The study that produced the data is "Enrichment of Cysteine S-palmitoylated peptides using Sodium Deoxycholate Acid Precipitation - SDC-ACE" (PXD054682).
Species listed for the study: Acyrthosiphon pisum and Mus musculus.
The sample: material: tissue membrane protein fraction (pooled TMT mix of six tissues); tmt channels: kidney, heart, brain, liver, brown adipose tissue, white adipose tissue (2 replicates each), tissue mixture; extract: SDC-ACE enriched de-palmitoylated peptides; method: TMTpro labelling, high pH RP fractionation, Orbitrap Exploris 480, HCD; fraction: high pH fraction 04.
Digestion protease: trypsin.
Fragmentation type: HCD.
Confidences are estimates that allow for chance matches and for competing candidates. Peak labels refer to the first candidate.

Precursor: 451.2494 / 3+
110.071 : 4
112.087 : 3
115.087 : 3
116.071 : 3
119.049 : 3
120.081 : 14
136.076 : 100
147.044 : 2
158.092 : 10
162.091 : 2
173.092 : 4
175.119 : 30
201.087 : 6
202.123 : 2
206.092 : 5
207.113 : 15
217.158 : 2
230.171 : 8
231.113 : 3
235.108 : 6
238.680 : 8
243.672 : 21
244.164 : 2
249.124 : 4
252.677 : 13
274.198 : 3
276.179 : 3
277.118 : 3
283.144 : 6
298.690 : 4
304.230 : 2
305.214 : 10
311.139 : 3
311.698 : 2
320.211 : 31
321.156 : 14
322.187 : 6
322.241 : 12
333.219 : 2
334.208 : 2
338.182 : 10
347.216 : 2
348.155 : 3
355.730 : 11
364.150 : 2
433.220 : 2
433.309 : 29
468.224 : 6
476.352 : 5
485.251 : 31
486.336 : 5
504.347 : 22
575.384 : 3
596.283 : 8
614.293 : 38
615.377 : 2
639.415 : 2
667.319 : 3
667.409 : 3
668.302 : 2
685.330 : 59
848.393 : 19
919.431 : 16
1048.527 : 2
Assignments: Y immonium = 136.076, y5 = 685.330, y4 = 614.293, y3 = 485.251, y1 = 175.119, b1 = 433.309, b2 = 504.347, b2-18^2+ = 243.672, y6 = 848.393, y7 = 919.431, AY-28 internal = 207.113, F immonium = 120.081, y2-17 = 321.156, b2^2+ = 252.677, y1-17 = 158.092, whole tag = 305.214, y2 = 338.182, y4-18 = 596.283, AE internal = 201.087, FY-28 internal = 283.144, y3-17 = 468.224, AY internal = 235.108, a2 = 476.352, b2-18 = 486.336, EF-28 internal = 249.124, AE-28 internal = 173.092, AEF internal = 348.155, R-17 immonium = 112.087, y5-18 = 667.319, EF internal = 277.118, b3 = 667.409, FY internal = 311.139, YAE internal = 364.150, a3 = 639.415, b1^2+ = 217.158, b2-17^2+ = 244.164, b3^2+ = 334.208, y5-17 = 668.302
Top hit: (tmtpro)-KAYAEFYR
Estimated confidence: fairly high, 95%
Alternatives: none
Elemental formula: C58[13C]7H95N13[15N]2O16; Calculated mass: 1350.7257 Da; Precursor mass error: +0.5 ppm; Intensity explained: 80%; Bonds covered: 7 of 7